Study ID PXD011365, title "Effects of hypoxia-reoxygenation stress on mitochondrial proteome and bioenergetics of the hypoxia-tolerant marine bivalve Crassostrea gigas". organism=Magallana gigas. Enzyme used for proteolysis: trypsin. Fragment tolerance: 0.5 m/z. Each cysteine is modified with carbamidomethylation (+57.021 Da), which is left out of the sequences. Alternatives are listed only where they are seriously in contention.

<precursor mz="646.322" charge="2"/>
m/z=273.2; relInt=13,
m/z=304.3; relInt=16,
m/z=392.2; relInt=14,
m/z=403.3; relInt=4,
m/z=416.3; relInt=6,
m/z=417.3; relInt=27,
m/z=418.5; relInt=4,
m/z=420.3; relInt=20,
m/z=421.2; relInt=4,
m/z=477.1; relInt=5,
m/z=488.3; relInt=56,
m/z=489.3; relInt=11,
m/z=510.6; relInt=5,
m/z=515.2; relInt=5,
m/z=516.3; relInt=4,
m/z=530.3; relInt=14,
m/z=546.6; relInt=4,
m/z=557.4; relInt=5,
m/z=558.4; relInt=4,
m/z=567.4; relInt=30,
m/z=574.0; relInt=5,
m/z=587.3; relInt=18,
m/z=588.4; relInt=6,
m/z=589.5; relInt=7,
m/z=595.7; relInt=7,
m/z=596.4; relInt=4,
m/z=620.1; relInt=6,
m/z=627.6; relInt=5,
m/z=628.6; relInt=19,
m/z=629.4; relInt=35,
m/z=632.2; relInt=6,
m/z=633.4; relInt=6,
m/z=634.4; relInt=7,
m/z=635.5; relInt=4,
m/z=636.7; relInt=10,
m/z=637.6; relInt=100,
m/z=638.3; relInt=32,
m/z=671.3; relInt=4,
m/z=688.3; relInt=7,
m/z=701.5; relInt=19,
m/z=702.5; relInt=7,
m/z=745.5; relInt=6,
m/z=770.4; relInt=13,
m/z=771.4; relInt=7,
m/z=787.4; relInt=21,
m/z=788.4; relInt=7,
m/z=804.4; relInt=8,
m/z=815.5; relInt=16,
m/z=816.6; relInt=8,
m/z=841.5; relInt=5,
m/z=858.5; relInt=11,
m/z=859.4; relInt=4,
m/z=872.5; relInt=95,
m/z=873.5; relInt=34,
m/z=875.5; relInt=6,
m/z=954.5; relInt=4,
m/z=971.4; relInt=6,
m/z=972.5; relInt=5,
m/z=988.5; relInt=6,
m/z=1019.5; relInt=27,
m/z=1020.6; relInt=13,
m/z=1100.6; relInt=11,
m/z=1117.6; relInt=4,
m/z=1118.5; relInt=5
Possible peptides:
1) TGNFGNNVALER, secure, 99%
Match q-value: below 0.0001
Precursor neutral mass: 1290.629 Da
Fragment ions:
273.2 → b3
304.3 → y2
392.2 → a4
403.3 → b4-NH3
417.3 → y3
418.5 → y3 M+1
420.3 → b4
421.2 → b4 M+1
488.3 → y4
489.3 → y4 M+1
567.4 → y10^2
587.3 → y5
588.4 → y5 M+1
637.6 → p-H2O^2
688.3 → b7-NH3
701.5 → y6
702.5 → y6 M+1
787.4 → b8-NH3
788.4 → b8-NH3 M+1
804.4 → b8
815.5 → y7
816.6 → y7 M+1
858.5 → b9-NH3
859.4 → b9-NH3 M+1
872.5 → y8
873.5 → y8 M+1
875.5 → b9
971.4 → b10-NH3
988.5 → b10
1019.5 → y9
1020.6 → y9 M+1
1100.6 → b11-NH3
1117.6 → b11